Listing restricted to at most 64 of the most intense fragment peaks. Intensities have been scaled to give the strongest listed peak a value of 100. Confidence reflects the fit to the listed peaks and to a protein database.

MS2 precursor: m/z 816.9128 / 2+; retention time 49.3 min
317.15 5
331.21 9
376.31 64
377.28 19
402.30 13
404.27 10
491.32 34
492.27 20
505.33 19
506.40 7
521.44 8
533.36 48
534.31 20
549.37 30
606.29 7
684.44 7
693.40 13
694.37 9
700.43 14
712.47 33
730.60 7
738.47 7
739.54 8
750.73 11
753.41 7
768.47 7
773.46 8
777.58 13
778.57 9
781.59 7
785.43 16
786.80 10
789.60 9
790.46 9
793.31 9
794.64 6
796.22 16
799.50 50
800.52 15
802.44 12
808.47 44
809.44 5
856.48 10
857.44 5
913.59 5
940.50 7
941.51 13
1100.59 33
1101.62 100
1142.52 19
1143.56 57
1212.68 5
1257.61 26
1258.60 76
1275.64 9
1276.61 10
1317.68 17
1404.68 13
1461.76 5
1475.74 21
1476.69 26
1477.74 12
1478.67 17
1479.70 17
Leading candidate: (tmt)-SSEPFYSDDK(tmt) (prob. 99%)
Chemical formula: C67[13C]8H111N13[15N]2O25; Monoisotopic mass: 1631.8085 Da; Matched intensity: 29%; Bond coverage: 8 of 9; From protein: Ubiquitin carboxyl-terminal hydrolase 21 (USP21, Q9UK80); Species: Homo sapiens; Precursor neutral mass: 1631.811 Da
Peak labels:
- 317.15: b1
- 376.31: y1 or a2
- 404.27: b2
- 491.32: y2
- 505.33: a3
- 533.36: b3
- 534.31: b3 isotope
- 606.29: y3
- 693.40: y4
- 777.58: b5
- 856.48: y5
- 857.44: y5 isotope
- 940.50: b6
- 1100.59: y7
- 1142.52: b8
- 1212.68: y8-NH3
- 1257.61: b9

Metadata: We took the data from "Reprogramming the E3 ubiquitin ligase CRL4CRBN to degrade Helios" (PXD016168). Sample: Homo sapiens. Conditions of this sample: run type: fraction series; strain: Jurkat; material: cells; health: T-cell acute lymphoblastic leukemia cell line; time: 4 hours; tmt channels: vehicle (DMSO) x3, ALV1 1 µM, ALV2 1 µM; fraction: 10. Protease: trypsin. Recorded with CID fragmentation (instrument: Orbitrap Fusion Lumos). Fragment m/z values are accurate only to about 0.5.